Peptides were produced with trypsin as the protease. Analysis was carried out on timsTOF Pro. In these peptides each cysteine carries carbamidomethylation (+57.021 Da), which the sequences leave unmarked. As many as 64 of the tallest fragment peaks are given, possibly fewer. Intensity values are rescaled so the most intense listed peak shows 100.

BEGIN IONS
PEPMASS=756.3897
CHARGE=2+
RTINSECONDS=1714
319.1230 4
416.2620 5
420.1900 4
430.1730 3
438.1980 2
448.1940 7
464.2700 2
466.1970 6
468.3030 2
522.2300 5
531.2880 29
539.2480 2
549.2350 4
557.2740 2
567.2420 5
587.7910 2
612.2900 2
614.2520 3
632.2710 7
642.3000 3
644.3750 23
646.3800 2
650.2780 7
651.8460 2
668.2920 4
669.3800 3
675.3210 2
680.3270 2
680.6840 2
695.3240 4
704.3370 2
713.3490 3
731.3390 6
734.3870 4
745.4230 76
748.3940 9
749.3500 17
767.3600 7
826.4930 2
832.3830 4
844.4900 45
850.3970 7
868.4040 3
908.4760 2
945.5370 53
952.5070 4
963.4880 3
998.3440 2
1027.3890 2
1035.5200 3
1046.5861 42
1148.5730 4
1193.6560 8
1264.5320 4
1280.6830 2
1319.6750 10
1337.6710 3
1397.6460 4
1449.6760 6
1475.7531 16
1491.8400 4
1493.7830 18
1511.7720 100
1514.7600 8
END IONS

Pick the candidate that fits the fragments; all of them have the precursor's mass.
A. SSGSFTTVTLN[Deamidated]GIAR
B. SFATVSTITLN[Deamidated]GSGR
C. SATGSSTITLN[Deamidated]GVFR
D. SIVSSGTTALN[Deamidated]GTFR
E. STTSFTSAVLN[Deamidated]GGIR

Answer: A
Counting the matched b and y ions gives 16 for A, 2 for B, 1 for C, 1 for D and 1 for E.

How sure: secure
Matched peaks:
416.2620: y4
531.2880: y5
644.3750: y6
745.4230: y7
844.4900: y8
945.5370: y9
1046.5861: y10
1193.6560: y11
1280.6830: y12
319.1230: b4
466.1970: b5
567.2420: b6
668.2920: b7
767.3600: b8
868.4040: b9
1337.6710: b14
464.2700: y9-H2O(2+)
549.2350: b6-H2O
650.2780: b7-H2O
749.3500: b8-H2O
850.3970: b9-H2O
963.4880: b10-H2O
438.1980: a5
539.2480: a6
1511.7720: precursor